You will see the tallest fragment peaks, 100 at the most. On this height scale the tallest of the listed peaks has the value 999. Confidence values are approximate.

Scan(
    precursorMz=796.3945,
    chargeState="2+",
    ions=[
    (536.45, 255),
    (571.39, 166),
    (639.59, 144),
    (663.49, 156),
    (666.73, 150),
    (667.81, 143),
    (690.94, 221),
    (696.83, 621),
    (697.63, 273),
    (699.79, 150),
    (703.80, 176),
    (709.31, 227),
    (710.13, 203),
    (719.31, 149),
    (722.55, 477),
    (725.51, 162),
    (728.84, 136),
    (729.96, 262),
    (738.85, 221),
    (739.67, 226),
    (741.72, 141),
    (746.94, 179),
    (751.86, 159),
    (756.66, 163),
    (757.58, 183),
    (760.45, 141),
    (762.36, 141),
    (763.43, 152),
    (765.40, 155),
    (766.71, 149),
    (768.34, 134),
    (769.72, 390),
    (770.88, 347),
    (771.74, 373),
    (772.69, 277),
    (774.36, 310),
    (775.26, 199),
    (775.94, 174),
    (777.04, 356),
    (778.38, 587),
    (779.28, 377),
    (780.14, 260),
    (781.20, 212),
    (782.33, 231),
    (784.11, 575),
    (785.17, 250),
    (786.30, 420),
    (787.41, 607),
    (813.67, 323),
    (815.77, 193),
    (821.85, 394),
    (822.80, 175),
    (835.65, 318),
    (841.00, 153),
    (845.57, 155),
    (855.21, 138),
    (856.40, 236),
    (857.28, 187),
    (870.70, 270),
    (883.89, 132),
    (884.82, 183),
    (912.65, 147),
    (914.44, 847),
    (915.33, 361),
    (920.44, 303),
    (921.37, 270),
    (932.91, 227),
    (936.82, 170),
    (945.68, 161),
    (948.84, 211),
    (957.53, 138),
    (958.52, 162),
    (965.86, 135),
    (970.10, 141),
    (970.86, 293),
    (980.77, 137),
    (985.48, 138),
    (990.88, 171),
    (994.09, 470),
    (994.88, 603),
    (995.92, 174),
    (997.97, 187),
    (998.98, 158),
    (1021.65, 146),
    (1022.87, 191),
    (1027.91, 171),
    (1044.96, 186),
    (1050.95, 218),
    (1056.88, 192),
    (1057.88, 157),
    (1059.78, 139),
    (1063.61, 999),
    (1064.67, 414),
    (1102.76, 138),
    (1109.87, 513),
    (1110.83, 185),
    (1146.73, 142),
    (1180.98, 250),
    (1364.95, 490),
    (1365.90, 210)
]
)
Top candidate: VQSDVDLLWTMER
Estimated confidence: 90%
Could also be: none found
Modified residues: none
Molecular formula: C69H110N18O23S
Monoisotopic mass: 1590.7712 Da
Mass error: +2.0 ppm
Matched intensity: 17%
Bonds covered: 6 of 12
Observed mass: 1590.774 Da
Order not shown by the fragments: V1-Q2, S3-V5, T10-R13
Peaks accounted for:
y4	536.45
y5	722.55
b7	757.58
precursor-H2O^2	787.41
y6	835.65
b8	870.70
y7	948.84
y8	1063.61
y8 M+1	1064.67
y11	1364.95
y11 M+1	1365.90

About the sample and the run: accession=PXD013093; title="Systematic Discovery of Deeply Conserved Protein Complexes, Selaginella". The sample material stems from Selaginella moellendorffii. Recorded for this sample: run type: fraction series; material: green tissue; extract: native protein extract, size exclusion chromatography; fraction: SEC fraction 26. The digesting enzyme was trypsin. MS/MS acquired on Orbitrap Fusion Lumos. Fragments were measured at unit resolution, so match them within 0.5 m/z.